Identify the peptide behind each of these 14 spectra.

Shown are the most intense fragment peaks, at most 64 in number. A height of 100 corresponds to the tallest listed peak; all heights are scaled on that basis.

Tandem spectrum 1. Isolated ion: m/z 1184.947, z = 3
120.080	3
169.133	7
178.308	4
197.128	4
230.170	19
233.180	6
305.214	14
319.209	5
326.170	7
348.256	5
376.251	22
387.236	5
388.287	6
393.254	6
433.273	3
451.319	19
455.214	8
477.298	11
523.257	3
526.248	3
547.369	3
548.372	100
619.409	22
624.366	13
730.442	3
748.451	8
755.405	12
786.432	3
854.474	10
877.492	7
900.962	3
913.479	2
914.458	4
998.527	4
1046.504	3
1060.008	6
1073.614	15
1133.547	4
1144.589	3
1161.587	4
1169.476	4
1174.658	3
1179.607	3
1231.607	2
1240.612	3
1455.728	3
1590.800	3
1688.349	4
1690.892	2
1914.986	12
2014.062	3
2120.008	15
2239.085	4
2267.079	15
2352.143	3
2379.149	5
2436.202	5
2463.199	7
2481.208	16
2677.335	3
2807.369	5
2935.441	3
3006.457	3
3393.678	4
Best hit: (tmtpro)-ATFMVGSYGPRPEEYEFLTPVEEAPK(tmtpro)
Estimated confidence: 0.99
Peaks accounted for:
m/z 451.319: y1 +K(tmtpro)
m/z 548.372: y2 +P
m/z 619.409: y3 +A
m/z 748.451: y4 +E
m/z 877.492: y5 +E
m/z 1073.614: y7 +PV
m/z 1174.658: y8 +T
m/z 376.251: b1 +(tmtpro)-A
m/z 477.298: b2 +T
m/z 624.366: b3 +F
m/z 755.405: b4 +M
m/z 854.474: b5 +V
m/z 998.527: b7 +GS
m/z 1161.587: b8 +Y
m/z 1060.008: b16²⁺
m/z 1133.547: b17²⁺ +F
m/z 2379.149: b18 +L
m/z 1240.612: b19²⁺ +T
m/z 730.442: y4-H2O
m/z 2463.199: b19-NH3
m/z 1231.607: b19-H2O²⁺
m/z 348.256: a1
m/z 169.133: internal PV-CO
m/z 197.128: internal PV
m/z 326.170: internal PVE
m/z 455.214: internal PVEE
m/z 526.248: internal PVEEA
m/z 120.080: Imm-F
m/z 305.214: tag ion

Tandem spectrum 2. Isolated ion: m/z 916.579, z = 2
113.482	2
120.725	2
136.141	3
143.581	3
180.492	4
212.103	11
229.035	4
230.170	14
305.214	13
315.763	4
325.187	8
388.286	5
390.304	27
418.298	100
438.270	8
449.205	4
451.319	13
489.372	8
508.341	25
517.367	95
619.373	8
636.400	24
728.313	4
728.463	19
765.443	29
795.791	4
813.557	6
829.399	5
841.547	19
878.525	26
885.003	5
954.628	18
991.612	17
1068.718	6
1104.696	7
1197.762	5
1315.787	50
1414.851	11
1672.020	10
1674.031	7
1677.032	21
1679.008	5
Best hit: (tmtpro)-IVPNILLEQGK(tmtpro)
Estimated confidence: 0.99
Peaks accounted for:
m/z 451.319: y1 +K(tmtpro)
m/z 508.341: y2 +G
m/z 636.400: y3 +Q
m/z 765.443: y4 +E
m/z 878.525: y5 +L
m/z 991.612: y6 +L
m/z 1104.696: y7 +I
m/z 1315.787: y9 +PN
m/z 1414.851: y10 +V
m/z 418.298: b1 +(tmtpro)-I
m/z 517.367: b2 +V
m/z 728.463: b4 +PN
m/z 841.547: b5 +I
m/z 954.628: b6 +L
m/z 619.373: y3-NH3
m/z 390.304: a1
m/z 489.372: a2
m/z 813.557: a5
m/z 212.103: internal PN
m/z 325.187: internal PNI
m/z 438.270: internal PNIL
m/z 305.214: tag ion

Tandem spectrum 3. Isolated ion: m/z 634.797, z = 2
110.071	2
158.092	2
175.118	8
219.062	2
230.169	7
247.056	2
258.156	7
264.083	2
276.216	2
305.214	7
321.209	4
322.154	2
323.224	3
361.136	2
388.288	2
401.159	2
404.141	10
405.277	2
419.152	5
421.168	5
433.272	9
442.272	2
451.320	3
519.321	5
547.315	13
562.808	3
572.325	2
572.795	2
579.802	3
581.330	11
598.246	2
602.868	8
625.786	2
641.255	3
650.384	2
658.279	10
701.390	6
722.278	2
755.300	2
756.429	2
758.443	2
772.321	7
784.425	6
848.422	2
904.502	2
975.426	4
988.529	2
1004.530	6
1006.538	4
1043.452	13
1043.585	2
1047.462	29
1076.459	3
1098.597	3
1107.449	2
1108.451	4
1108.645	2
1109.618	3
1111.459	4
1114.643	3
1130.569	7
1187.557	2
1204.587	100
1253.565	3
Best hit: [+304.2071]-QNPGM[+15.9949]PC[+45.9877]R
Estimated confidence: 0.90
Peaks accounted for:
m/z 175.118: y1 +R
m/z 421.168: y3 +PC[+45.9877]
m/z 722.278: y6 +PGM[+15.9949]
m/z 433.272: b1 +[+304.2071]-Q
m/z 547.315: b2 +N
m/z 701.390: b4 +PG
m/z 848.422: b5 +M[+15.9949]
m/z 158.092: y1-NH3
m/z 404.141: y3-NH3
m/z 658.279: y6-CH4SO
m/z 772.321: y7-CH4SO
m/z 784.425: b5-CH4SO
m/z 1076.459: b7-H2O
m/z 405.277: a1
m/z 519.321: a2
m/z 625.786: precursor-H2O²⁺
m/z 305.214: tag ion

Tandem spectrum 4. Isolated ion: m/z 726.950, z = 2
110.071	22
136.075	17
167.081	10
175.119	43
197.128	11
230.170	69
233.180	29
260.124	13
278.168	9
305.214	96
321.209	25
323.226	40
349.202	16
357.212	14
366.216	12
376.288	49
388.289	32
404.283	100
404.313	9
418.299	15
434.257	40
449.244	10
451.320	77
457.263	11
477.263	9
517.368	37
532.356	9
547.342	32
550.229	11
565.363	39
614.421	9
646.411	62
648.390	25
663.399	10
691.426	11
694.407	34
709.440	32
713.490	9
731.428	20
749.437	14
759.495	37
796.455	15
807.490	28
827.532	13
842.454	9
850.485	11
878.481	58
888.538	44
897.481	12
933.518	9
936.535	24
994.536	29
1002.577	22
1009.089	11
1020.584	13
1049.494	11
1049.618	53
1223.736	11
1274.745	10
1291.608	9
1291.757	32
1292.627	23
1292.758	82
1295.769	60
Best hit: (tmtpro)-VLELENK(tmtpro)
Estimated confidence: 0.99
Peaks accounted for:
m/z 451.320: y1 +K(tmtpro)
m/z 565.363: y2 +N
m/z 694.407: y3 +E
m/z 807.490: y4 +L
m/z 936.535: y5 +E
m/z 1049.618: y6 +L
m/z 404.283: b1 +(tmtpro)-V
m/z 517.368: b2 +L
m/z 646.411: b3 +E
m/z 759.495: b4 +L
m/z 888.538: b5 +E
m/z 1002.577: b6 +N
m/z 376.288: a1
m/z 305.214: tag ion

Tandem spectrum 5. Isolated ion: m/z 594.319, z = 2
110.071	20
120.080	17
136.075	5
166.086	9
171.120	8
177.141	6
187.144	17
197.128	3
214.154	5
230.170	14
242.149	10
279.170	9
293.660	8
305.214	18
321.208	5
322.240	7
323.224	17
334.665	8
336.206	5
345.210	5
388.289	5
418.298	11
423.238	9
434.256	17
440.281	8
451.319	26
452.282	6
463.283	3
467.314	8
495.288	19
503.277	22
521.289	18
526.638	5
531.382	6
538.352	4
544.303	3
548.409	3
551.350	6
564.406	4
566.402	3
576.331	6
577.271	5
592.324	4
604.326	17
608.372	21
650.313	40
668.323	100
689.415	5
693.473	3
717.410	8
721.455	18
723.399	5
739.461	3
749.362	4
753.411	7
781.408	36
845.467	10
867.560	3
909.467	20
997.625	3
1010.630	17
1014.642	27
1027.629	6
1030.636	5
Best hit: (tmtpro)-ESM(ox)IQLF
Estimated confidence: 0.99
Peaks accounted for:
m/z 166.086: y1 +F
m/z 279.170: y2 +L
m/z 434.256: b1 +(tmtpro)-E
m/z 521.289: b2 +S
m/z 668.323: b3 +M(ox)
m/z 781.408: b4 +I
m/z 909.467: b5 +Q
m/z 503.277: b2-H2O
m/z 604.326: b3-CH4SO
m/z 650.313: b3-H2O
m/z 717.410: b4-CH4SO
m/z 845.467: b5-CH4SO
m/z 753.411: a4
m/z 120.080: Imm-F
m/z 305.214: tag ion

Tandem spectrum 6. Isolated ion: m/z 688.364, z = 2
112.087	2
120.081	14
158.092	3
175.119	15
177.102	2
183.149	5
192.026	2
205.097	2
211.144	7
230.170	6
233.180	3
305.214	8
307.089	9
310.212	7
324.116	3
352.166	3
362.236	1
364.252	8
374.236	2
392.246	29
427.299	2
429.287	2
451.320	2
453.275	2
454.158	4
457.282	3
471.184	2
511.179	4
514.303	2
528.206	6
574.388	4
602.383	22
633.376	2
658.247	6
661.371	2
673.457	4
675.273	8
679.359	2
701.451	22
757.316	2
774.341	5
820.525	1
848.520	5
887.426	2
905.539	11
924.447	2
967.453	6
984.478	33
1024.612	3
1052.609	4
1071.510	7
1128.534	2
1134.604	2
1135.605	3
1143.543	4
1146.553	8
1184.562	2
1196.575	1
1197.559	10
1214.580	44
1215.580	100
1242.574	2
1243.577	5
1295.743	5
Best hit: [+304.2071]-SPLVFGFC[+45.9877]R
Estimated confidence: 0.90
Peaks accounted for:
m/z 175.119: y1 +R
m/z 324.116: y2 +C[+45.9877]
m/z 471.184: y3 +F
m/z 528.206: y4 +G
m/z 675.273: y5 +F
m/z 774.341: y6 +V
m/z 887.426: y7 +L
m/z 984.478: y8 +P
m/z 392.246: b1 +[+304.2071]-S
m/z 602.383: b3 +PL
m/z 701.451: b4 +V
m/z 848.520: b5 +F
m/z 905.539: b6 +G
m/z 1052.609: b7 +F
m/z 158.092: y1-NH3
m/z 307.089: y2-NH3
m/z 454.158: y3-NH3
m/z 511.179: y4-NH3
m/z 658.247: y5-NH3
m/z 757.316: y6-NH3
m/z 967.453: y8-NH3
m/z 364.252: a1
m/z 574.388: a3
m/z 673.457: a4
m/z 820.525: a5
m/z 1024.612: a7
m/z 679.359: precursor-H2O²⁺
m/z 177.102: internal FG-CO
m/z 183.149: internal PL-CO
m/z 205.097: internal FG
m/z 211.144: internal PL
m/z 310.212: internal PLV
m/z 352.166: internal FGF
m/z 457.282: internal PLVF
m/z 514.303: internal PLVFG
m/z 661.371: internal PLVFGF
m/z 112.087: Imm-R-NH3
m/z 120.081: Imm-F
m/z 305.214: tag ion

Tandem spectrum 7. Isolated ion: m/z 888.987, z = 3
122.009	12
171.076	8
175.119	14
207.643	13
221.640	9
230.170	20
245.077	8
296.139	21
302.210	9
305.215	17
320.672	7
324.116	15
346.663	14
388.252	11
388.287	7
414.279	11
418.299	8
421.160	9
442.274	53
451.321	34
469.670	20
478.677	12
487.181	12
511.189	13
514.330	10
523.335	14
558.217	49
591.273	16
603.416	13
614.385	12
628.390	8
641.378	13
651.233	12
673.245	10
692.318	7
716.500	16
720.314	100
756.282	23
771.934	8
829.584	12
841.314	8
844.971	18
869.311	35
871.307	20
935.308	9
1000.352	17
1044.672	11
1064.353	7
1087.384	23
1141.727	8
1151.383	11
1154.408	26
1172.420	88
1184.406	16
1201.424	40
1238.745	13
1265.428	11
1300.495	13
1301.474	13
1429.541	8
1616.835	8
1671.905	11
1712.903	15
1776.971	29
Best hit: [+304.2071]-HC[+45.9877]EC[+45.9877]STDEVNSEDM[+15.9949]DAYC[+45.9877]R
Estimated confidence: 0.90
Peaks accounted for:
m/z 175.119: y1 +R
m/z 324.116: y2 +C[+45.9877]
m/z 487.181: y3 +Y
m/z 558.217: y4 +A
m/z 673.245: y5 +D
m/z 935.308: y7 +DM[+15.9949]
m/z 1064.353: y8 +E
m/z 1151.383: y9 +S
m/z 1265.428: y10 +N
m/z 442.274: b1 +[+304.2071]-H
m/z 221.640: b1²⁺
m/z 591.273: b2 +C[+45.9877]
m/z 296.139: b2²⁺
m/z 720.314: b3 +E
m/z 869.311: b4 +C[+45.9877]
m/z 478.677: b5²⁺ +S
m/z 1172.420: b7 +TD
m/z 1301.474: b8 +E
m/z 651.233: b8²⁺
m/z 756.282: y6-CH4SO
m/z 871.307: y7-CH4SO
m/z 1000.352: y8-CH4SO
m/z 1087.384: y9-CH4SO
m/z 1201.424: y10-CH4SO
m/z 1300.495: y11-CH4SO
m/z 1429.541: y12-CH4SO
m/z 469.670: b5-H2O²⁺
m/z 1154.408: b7-H2O
m/z 414.279: a1
m/z 692.318: a3
m/z 841.314: a4
m/z 245.077: internal DE
m/z 305.215: tag ion

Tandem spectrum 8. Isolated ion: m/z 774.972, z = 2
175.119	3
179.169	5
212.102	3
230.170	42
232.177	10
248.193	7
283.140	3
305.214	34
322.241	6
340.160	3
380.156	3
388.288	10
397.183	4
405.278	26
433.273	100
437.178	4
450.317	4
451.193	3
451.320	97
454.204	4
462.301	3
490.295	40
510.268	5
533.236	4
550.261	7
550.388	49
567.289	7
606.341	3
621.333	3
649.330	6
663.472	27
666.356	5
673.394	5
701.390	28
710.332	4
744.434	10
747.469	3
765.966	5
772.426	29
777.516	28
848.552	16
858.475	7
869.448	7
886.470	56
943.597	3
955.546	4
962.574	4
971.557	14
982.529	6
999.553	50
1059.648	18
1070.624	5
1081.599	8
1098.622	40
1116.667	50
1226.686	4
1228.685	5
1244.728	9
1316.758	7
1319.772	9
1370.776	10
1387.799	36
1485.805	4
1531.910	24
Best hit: (tmtpro)-QGPNANLVK(tmtpro)
Estimated confidence: 0.99
Peaks accounted for:
m/z 451.320: y1 +K(tmtpro)
m/z 550.388: y2 +V
m/z 663.472: y3 +L
m/z 777.516: y4 +N
m/z 848.552: y5 +A
m/z 1059.648: y7 +PN
m/z 1116.667: y8 +G
m/z 433.273: b1 +(tmtpro)-Q
m/z 490.295: b2 +G
m/z 701.390: b4 +PN
m/z 772.426: b5 +A
m/z 886.470: b6 +N
m/z 999.553: b7 +L
m/z 1098.622: b8 +V
m/z 869.448: b6-NH3
m/z 982.529: b7-NH3
m/z 1081.599: b8-NH3
m/z 405.278: a1
m/z 462.301: a2
m/z 673.394: a4
m/z 744.434: a5
m/z 858.475: a6
m/z 971.557: a7
m/z 1070.624: a8
m/z 765.966: precursor-H2O²⁺
m/z 212.102: internal PN
m/z 283.140: internal PNA
m/z 340.160: internal GPNA
m/z 397.183: internal PNAN
m/z 510.268: internal PNANL
m/z 305.214: tag ion

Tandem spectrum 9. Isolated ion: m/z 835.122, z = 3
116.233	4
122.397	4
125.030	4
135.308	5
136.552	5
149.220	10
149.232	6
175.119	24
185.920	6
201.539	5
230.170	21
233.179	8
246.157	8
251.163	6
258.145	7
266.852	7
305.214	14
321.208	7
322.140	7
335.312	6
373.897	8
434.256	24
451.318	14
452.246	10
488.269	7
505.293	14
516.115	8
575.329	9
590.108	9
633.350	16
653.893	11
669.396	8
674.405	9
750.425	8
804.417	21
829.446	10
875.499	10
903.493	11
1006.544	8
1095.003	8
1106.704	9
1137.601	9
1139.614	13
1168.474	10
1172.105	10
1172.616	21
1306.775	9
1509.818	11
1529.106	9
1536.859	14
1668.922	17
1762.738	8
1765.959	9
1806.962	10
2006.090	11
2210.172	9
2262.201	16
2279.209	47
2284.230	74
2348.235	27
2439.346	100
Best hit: (tmtpro)-EAQGNVTEAEK(tmtpro)VFM(ox)VAR
Estimated confidence: 0.99
Peaks accounted for:
m/z 175.119: y1 +R
m/z 246.157: y2 +A
m/z 750.425: y10²⁺
m/z 434.256: b1 +(tmtpro)-E
m/z 505.293: b2 +A
m/z 633.350: b3 +Q
m/z 804.417: b5 +GN
m/z 903.493: b6 +V
m/z 1765.959: b11
m/z 1006.544: b13²⁺ +VF
m/z 575.329: y5-CH4SO
m/z 1106.704: y7-CH4SO
m/z 1306.775: y9-CH4SO
m/z 1536.859: y11-CH4SO
m/z 2006.090: y16-CH4SO
m/z 829.446: precursor-NH3³⁺
m/z 305.214: tag ion

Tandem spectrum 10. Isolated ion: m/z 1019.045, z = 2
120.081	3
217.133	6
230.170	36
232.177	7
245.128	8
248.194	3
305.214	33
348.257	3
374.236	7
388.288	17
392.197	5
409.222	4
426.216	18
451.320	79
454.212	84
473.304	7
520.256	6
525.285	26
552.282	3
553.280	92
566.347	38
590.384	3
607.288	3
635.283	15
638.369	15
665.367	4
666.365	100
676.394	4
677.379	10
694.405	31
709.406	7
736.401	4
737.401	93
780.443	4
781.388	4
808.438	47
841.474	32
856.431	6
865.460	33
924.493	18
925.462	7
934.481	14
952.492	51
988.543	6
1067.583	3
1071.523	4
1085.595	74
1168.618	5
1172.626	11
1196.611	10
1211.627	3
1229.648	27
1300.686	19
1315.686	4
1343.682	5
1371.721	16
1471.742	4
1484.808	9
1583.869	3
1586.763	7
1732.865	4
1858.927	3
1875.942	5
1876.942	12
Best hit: [+304.2071]-C[+45.9877]VLAAGSPFFQDK[+304.2071]
Estimated confidence: 0.90
Peaks accounted for:
m/z 451.320: y1 +K[+304.2071]
m/z 566.347: y2 +D
m/z 694.405: y3 +Q
m/z 841.474: y4 +F
m/z 988.543: y5 +F
m/z 1085.595: y6 +P
m/z 1172.626: y7 +S
m/z 1229.648: y8 +G
m/z 1300.686: y9 +A
m/z 1371.721: y10 +A
m/z 1484.808: y11 +L
m/z 1583.869: y12 +V
m/z 454.212: b1 +[+304.2071]-C[+45.9877]
m/z 553.280: b2 +V
m/z 666.365: b3 +L
m/z 737.401: b4 +A
m/z 808.438: b5 +A
m/z 865.460: b6 +G
m/z 952.492: b7 +S
m/z 1196.611: b9 +PF
m/z 1343.682: b10 +F
m/z 1471.742: b11 +Q
m/z 1586.763: b12 +D
m/z 676.394: y3-H2O
m/z 677.379: y3-NH3
m/z 1067.583: y6-H2O
m/z 1211.627: y8-H2O
m/z 934.481: b7-H2O
m/z 426.216: a1
m/z 525.285: a2
m/z 638.369: a3
m/z 709.406: a4
m/z 780.443: a5
m/z 924.493: a7
m/z 1168.618: a9
m/z 1315.686: a10
m/z 217.133: internal PF-CO
m/z 245.128: internal PF
m/z 392.197: internal PFF
m/z 520.256: internal PFFQ
m/z 635.283: internal PFFQD
m/z 120.081: Imm-F
m/z 305.214: tag ion

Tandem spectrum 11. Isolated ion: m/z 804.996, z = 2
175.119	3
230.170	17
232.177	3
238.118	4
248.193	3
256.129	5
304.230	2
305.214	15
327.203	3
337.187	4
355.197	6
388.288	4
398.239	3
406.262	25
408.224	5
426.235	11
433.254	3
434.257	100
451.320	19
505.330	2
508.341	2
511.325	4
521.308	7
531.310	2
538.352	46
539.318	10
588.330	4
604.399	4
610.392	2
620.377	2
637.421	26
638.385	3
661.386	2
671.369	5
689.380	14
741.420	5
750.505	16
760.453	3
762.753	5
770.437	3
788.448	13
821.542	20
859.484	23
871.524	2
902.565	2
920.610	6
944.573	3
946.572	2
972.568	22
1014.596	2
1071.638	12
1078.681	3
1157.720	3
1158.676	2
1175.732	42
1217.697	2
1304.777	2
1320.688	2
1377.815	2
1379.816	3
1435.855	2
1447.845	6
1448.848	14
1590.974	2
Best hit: (tmtpro)-EPGTVALVSK(tmtpro)
Estimated confidence: 0.99
Peaks accounted for:
m/z 451.320: y1 +K(tmtpro)
m/z 538.352: y2 +S
m/z 637.421: y3 +V
m/z 750.505: y4 +L
m/z 821.542: y5 +A
m/z 920.610: y6 +V
m/z 1078.681: y8 +GT
m/z 1175.732: y9 +P
m/z 434.257: b1 +(tmtpro)-E
m/z 531.310: b2 +P
m/z 588.330: b3 +G
m/z 689.380: b4 +T
m/z 788.448: b5 +V
m/z 859.484: b6 +A
m/z 972.568: b7 +L
m/z 1071.638: b8 +V
m/z 1158.676: b9 +S
m/z 1157.720: y9-H2O
m/z 671.369: b4-H2O
m/z 770.437: b5-H2O
m/z 406.262: a1
m/z 661.386: a4
m/z 760.453: a5
m/z 944.573: a7
m/z 238.118: internal PGT-H2O
m/z 256.129: internal PGT
m/z 355.197: internal PGTV
m/z 426.235: internal PGTVA
m/z 539.318: internal PGTVAL
m/z 305.214: tag ion

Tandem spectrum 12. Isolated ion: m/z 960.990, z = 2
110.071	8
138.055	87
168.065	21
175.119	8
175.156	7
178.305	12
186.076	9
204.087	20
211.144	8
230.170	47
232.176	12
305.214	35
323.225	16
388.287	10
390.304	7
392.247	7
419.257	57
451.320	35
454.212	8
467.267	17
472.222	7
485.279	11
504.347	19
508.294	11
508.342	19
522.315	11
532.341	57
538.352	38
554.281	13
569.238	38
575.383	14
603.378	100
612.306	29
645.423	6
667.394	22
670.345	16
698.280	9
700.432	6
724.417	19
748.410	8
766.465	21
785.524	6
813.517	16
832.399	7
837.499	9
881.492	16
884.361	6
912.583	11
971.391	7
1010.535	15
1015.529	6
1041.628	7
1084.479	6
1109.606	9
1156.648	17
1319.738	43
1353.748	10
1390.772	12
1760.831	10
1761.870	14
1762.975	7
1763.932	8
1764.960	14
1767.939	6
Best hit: [+304.2071]-C[+45.9877]DEWSIISEGK[+304.2071]
Estimated confidence: 0.90
Peaks accounted for:
m/z 451.320: y1 +K[+304.2071]
m/z 508.342: y2 +G
m/z 724.417: y4 +SE
m/z 837.499: y5 +I
m/z 419.257: y5²⁺
m/z 454.212: b1 +[+304.2071]-C[+45.9877]
m/z 569.238: b2 +D
m/z 698.280: b3 +E
m/z 884.361: b4 +W
m/z 971.391: b5 +S
m/z 1084.479: b6 +I
m/z 305.214: tag ion

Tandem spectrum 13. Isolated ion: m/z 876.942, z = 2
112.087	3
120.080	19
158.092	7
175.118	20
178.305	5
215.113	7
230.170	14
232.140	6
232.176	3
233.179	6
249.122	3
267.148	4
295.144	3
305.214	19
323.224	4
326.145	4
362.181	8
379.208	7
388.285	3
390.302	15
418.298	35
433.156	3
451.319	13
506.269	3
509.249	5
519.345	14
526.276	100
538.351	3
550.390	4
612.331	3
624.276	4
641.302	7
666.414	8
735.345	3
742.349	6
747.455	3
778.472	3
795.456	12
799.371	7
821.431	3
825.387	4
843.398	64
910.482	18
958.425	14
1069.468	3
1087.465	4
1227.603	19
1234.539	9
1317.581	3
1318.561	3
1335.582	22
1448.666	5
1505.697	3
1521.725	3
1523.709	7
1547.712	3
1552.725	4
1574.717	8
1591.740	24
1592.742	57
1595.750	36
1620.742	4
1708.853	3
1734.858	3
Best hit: (tmtpro)-LTFEDTTDFFGR
Estimated confidence: 0.99
Peaks accounted for:
m/z 175.118: y1 +R
m/z 232.140: y2 +G
m/z 379.208: y3 +F
m/z 526.276: y4 +F
m/z 641.302: y5 +D
m/z 742.349: y6 +T
m/z 843.398: y7 +T
m/z 958.425: y8 +D
m/z 1087.465: y9 +E
m/z 1234.539: y10 +F
m/z 1335.582: y11 +T
m/z 418.298: b1 +(tmtpro)-L
m/z 519.345: b2 +T
m/z 666.414: b3 +F
m/z 795.456: b4 +E
m/z 910.482: b5 +D
m/z 1227.603: b8 +TTD
m/z 158.092: y1-NH3
m/z 215.113: y2-NH3
m/z 362.181: y3-NH3
m/z 509.249: y4-NH3
m/z 624.276: y5-NH3
m/z 825.387: y7-H2O
m/z 1317.581: y11-H2O
m/z 1318.561: y11-NH3
m/z 390.302: a1
m/z 249.122: internal TF
m/z 267.148: internal FF-CO
m/z 295.144: internal FF
m/z 433.156: internal DTTD
m/z 112.087: Imm-R-NH3
m/z 120.080: Imm-F
m/z 305.214: tag ion

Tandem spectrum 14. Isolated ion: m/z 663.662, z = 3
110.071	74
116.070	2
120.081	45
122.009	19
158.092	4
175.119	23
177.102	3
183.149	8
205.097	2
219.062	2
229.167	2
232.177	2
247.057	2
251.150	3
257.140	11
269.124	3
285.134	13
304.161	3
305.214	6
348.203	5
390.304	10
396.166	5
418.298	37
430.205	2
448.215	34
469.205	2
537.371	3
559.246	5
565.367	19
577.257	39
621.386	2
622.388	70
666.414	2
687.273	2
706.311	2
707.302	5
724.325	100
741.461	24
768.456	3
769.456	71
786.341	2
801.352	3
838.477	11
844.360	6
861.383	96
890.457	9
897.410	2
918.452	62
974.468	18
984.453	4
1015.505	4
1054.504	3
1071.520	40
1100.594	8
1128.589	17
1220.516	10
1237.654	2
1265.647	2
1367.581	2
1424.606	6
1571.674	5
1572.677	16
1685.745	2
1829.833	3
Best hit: [+304.2071]-LFGFC[+45.9877]PLHFEGSER
Estimated confidence: 0.90
Peaks accounted for:
m/z 175.119: y1 +R
m/z 304.161: y2 +E
m/z 448.215: y4 +GS
m/z 577.257: y5 +E
m/z 724.325: y6 +F
m/z 861.383: y7 +H
m/z 974.468: y8 +L
m/z 1071.520: y9 +P
m/z 1220.516: y10 +C[+45.9877]
m/z 1367.581: y11 +F
m/z 1424.606: y12 +G
m/z 1571.674: y13 +F
m/z 786.341: y13²⁺
m/z 418.298: b1 +[+304.2071]-L
m/z 565.367: b2 +F
m/z 622.388: b3 +G
m/z 769.456: b4 +F
m/z 918.452: b5 +C[+45.9877]
m/z 1015.505: b6 +P
m/z 1128.589: b7 +L
m/z 1265.647: b8 +H
m/z 158.092: y1-NH3
m/z 430.205: y4-H2O
m/z 559.246: y5-H2O
m/z 706.311: y6-H2O
m/z 707.302: y6-NH3
m/z 844.360: y7-NH3
m/z 390.304: a1
m/z 537.371: a2
m/z 741.461: a4
m/z 890.457: a5
m/z 1100.594: a7
m/z 1237.654: a8
m/z 177.102: internal FG-CO
m/z 205.097: internal FG
m/z 219.062: internal C[+45.9877]P-CO
m/z 247.057: internal C[+45.9877]P
m/z 251.150: internal LH
m/z 257.140: internal HF-CO
m/z 285.134: internal HF
m/z 348.203: internal PLH
m/z 110.071: Imm-H
m/z 120.081: Imm-F
m/z 305.214: tag ion

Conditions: Taxonomy: Mus musculus. The digesting enzyme was trypsin. Instrument: Orbitrap Fusion Lumos.